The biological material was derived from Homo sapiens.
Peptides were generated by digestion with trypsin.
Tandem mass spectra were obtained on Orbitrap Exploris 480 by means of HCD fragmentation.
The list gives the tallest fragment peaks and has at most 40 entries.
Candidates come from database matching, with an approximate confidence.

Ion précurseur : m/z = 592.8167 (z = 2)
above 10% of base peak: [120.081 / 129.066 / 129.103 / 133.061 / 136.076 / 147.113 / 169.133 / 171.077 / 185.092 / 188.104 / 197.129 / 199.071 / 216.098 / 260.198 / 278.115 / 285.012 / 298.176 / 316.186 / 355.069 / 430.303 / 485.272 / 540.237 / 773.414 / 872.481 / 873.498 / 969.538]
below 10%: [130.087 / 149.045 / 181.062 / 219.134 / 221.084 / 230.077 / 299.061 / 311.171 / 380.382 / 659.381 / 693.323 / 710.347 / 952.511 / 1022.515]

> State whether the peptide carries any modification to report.
None.

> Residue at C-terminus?
The residue is lysine (K).

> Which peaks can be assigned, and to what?
y1 147.11
y2 260.20
y4 430.30
y6 659.38
y7 773.41
y8 872.48
y9 969.54
y9^2+ 485.27
b2 216.10
y1-H2O 129.10
y1-NH3 130.09
y9-NH3 952.51
b2-NH3 199.07
a2 188.10
internal-PV-CO 169.13
internal-PV 197.13
internal-ND 230.08
internal-NPV 311.17

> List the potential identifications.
{"TNPVNNDGILK": 0.99}

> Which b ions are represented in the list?
b2.

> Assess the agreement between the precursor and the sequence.
The m/z calculates to 592.8171, so the error is -0.7 ppm.